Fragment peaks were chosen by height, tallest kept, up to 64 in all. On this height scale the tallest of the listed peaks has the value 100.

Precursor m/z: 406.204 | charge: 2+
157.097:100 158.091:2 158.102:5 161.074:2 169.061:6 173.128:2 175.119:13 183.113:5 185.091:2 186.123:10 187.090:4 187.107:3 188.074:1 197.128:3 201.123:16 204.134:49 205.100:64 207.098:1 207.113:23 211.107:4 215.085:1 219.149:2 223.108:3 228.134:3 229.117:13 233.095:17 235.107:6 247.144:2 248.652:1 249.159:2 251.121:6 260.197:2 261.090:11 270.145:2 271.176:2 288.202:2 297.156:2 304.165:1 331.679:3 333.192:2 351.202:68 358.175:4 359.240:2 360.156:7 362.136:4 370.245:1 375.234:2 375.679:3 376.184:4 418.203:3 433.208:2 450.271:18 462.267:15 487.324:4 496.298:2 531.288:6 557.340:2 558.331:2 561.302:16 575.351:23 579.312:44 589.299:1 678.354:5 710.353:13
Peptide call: TMEVFGK
How sure: 99%
Elemental formula: C36H58N8O11S
Share of listed intensity explained: 58%
Cleavages seen: 5 of 6
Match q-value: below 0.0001
Protein match: Trk system potassium uptake protein TrkA (trkA, Q5LRP2)
Taxon: Ruegeria pomeroyi
Residues the ladder does not order: G6-K7
Peak labels: 204.134: y(2); 351.202: y(3); 450.271: y(4); 579.312: y(5); 710.353: y(6); 233.095: b(2); 362.136: b(3); 186.123: y(2)-H2O; 187.107: y(2)-NH3; 333.192: y(3)-H2O; 561.302: y(5)-H2O; 215.085: b(2)-H2O; 205.100: a(2); 201.123: int EV-CO; 211.107: int EV-H2O; 219.149: int VF-CO; 229.117: int EV; 247.144: int VF; 261.090: int ME; 304.165: int VFG; 358.175: int EVF-H2O; 360.156: int MEV; 376.184: int EVF; 433.208: int EVFG

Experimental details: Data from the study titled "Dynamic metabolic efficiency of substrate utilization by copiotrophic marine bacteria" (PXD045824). The study covers Alteromonas macleodii and Ruegeria pomeroyi DSS-3. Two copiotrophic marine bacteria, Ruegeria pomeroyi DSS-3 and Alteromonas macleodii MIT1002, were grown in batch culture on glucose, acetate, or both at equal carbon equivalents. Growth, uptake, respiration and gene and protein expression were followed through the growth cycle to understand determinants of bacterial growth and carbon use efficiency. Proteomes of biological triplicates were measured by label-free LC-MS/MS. Conditions of this sample: strain: DSS-3; material: cells; medium: acetate. Cleaved with trypsin. Instrument of acquisition: Orbitrap Fusion.